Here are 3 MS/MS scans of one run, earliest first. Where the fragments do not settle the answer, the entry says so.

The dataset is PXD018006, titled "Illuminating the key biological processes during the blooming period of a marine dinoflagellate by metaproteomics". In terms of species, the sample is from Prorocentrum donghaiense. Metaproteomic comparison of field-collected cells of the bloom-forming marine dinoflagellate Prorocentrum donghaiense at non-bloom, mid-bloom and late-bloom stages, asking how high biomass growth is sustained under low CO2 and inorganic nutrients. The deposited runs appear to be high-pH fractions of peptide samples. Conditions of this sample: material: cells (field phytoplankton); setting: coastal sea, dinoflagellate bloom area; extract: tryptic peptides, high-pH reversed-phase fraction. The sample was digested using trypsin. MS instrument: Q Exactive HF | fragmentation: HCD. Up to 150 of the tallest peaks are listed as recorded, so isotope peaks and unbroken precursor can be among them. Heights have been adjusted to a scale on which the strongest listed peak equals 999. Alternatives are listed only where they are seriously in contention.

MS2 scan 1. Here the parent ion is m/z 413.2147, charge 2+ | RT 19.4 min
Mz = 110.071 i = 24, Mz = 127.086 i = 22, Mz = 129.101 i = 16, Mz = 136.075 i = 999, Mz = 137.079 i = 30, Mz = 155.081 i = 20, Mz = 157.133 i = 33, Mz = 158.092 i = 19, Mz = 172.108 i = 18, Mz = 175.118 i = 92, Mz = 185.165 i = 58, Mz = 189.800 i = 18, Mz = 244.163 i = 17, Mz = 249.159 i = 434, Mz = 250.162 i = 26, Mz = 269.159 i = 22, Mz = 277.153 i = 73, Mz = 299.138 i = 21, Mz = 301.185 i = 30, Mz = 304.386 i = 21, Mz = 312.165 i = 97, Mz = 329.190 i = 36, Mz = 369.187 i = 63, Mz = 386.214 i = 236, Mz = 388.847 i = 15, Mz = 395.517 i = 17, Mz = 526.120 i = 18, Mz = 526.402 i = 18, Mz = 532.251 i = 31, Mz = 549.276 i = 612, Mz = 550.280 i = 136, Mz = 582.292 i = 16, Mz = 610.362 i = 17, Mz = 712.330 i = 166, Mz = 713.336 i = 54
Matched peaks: 175.118 (y1), 329.190 (y3), 386.214 (y4), 549.276 (y5), 712.330 (y6), 277.153 (b2), 158.092 (y1-17), 312.165 (y3-17), 369.187 (y4-17), 532.251 (y5-17), 249.159 (a2), 127.086 (int. GP-28), 155.081 (int. GP), 136.075 (imm(Y)), 137.079 (imm(Y) isotope), 250.162 (a2 isotope), 550.280 (y5 isotope), 713.336 (y6 isotope)
Putative IDs:
- IYYGPGR	strong
Modifications: none
Formula: C39H56N10O10
Monoisotopic mass: 824.4181 Da

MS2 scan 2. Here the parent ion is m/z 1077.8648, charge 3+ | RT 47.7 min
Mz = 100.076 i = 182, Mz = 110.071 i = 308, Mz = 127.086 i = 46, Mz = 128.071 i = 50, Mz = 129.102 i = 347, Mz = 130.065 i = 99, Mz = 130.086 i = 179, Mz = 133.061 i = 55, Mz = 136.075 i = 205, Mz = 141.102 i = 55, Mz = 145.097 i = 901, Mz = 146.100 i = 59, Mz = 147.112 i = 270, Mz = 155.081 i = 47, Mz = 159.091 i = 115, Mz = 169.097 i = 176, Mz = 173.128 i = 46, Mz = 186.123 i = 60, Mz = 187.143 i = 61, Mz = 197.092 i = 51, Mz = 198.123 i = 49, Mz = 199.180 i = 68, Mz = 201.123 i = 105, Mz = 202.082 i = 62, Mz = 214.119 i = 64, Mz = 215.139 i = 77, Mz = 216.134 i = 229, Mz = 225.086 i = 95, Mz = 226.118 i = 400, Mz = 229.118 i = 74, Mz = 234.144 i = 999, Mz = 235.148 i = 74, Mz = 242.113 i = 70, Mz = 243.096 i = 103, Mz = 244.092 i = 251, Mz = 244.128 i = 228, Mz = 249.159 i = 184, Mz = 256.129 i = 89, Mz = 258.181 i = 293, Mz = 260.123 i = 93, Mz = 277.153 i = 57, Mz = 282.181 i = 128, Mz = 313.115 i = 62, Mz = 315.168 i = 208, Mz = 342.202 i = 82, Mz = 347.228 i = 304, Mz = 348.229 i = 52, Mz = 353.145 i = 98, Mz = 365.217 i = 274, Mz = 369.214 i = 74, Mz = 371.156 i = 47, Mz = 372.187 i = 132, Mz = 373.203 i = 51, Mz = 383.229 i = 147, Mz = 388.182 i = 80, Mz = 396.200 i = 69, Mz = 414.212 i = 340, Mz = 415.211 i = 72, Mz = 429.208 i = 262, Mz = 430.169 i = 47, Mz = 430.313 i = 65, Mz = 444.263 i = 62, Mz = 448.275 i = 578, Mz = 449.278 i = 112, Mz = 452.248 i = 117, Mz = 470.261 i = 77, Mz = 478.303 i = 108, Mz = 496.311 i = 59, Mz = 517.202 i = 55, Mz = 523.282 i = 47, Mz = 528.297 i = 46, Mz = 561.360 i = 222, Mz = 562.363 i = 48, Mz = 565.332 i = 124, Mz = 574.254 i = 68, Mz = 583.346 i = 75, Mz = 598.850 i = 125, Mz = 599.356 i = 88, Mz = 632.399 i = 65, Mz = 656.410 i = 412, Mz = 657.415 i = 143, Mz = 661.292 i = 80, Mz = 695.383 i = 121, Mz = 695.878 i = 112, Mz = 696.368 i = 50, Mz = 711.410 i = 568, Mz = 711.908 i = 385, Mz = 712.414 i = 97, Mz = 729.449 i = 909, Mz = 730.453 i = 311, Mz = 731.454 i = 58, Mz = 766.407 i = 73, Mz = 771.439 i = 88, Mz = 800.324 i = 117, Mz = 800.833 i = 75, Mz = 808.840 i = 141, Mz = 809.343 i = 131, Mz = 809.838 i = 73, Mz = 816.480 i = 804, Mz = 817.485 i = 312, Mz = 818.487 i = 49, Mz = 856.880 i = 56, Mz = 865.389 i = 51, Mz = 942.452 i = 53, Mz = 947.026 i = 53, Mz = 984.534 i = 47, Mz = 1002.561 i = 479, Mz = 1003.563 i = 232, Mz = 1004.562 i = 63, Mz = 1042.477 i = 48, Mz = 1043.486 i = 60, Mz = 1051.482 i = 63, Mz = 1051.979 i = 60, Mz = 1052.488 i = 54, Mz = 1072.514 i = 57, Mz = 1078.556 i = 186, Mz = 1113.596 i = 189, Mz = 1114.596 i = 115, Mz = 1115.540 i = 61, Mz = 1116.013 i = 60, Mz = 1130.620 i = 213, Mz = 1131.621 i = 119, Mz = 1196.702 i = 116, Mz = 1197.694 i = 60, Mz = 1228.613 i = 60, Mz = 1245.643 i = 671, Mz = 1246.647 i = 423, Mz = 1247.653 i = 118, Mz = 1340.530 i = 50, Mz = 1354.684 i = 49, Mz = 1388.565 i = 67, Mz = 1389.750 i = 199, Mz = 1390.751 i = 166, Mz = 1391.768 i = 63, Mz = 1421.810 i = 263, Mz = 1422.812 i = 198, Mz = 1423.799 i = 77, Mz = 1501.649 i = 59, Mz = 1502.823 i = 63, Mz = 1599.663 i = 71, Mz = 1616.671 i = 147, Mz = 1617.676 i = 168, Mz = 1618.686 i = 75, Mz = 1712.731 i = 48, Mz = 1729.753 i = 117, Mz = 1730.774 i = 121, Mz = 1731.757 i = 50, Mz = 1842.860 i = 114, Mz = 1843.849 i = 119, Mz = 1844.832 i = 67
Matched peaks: none made
Putative IDs: no confident match

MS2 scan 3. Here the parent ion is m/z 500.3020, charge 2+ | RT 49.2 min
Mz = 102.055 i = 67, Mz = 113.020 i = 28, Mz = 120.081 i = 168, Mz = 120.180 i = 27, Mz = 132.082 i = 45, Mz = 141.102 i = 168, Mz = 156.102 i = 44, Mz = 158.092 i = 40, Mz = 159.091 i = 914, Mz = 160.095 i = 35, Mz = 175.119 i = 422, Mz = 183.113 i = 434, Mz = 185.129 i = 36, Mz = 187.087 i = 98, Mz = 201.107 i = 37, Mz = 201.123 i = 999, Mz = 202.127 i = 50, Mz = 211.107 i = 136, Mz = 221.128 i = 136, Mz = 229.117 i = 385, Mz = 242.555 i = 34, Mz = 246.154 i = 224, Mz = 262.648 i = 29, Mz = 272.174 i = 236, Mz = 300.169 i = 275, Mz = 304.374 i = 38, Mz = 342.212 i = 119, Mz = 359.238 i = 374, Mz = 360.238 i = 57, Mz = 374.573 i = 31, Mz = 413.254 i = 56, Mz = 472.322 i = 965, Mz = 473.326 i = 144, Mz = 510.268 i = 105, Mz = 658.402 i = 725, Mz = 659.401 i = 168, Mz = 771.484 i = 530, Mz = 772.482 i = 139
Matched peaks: 175.119 (y1), 246.154 (y2), 359.238 (y3), 472.322 (y4), 658.402 (y5), 771.484 (y6), 229.117 (b2), 158.092 (y1-17), 342.212 (y3-17), 211.107 (b2-18), 510.268 (b4-18), 102.055 (a1), 201.123 (a2), 185.129 (int. LA), 272.174 (int. LW-28), 300.169 (int. LW), 413.254 (int. LWL), 159.091 (imm(W)), 160.095 (imm(W) isotope), 202.127 (a2 isotope), 360.238 (y3 isotope), 473.326 (y4 isotope), 659.401 (y5 isotope), 772.482 (y6 isotope)
Putative IDs:
- EVLWLLAR	very strong
Modifications: none
Formula: C48H78N12O11
Monoisotopic mass: 998.5913 Da